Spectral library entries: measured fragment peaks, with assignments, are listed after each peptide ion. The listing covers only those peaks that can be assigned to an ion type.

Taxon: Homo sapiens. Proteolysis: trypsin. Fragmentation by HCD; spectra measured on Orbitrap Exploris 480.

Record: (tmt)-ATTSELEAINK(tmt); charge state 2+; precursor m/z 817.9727
	230.169; 100.0% intact tag
	273.211; 24.9% a1
	301.206; 21.8% b1
	376.275; 30.0% y1
	402.253; 16.4% b2
	490.318; 26.0% y2
	603.400; 13.4% y3
	674.438; 18.4% y4
	719.374; 22.1% b5
	803.479; 17.1% y5
	808.965; 18.1% prec-H2O^2
	832.458; 19.1% b6
	961.499; 27.4% b7
	1032.536; 19.9% b8
	1132.631; 11.1% y8
	1145.617; 19.0% b9
	1233.684; 12.2% y9
Probability correct: 99%